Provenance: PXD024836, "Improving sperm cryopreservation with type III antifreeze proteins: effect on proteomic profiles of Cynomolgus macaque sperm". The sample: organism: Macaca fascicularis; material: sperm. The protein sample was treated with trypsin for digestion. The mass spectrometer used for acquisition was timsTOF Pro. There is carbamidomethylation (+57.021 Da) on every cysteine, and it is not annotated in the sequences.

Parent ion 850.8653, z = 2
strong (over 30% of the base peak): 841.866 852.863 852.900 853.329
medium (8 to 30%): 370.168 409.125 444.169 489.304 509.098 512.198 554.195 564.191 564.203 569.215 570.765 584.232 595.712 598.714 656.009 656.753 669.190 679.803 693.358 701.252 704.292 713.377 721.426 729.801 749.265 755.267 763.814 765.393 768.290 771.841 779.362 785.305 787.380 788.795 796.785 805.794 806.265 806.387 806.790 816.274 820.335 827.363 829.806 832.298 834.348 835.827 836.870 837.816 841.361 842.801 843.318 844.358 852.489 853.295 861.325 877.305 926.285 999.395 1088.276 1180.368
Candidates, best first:
#1 ECHHHDFSYVIEK (prob. 0.90)
Mods: only the fixed ones | Molecular formula: C75H105N21O23S | Calculated monoisotopic mass: 1699.7413 Da | Share of listed intensity explained: 11% | Backbone bonds with an ion: 4 of 12 | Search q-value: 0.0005
Fragment assignments:
m/z 409.13: b3-H2O
m/z 564.20: b4
m/z 656.75: b10^2
m/z 701.25: b5
m/z 704.29: b11-H2O^2
m/z 816.27: b6
m/z 841.87: precursor-H2O^2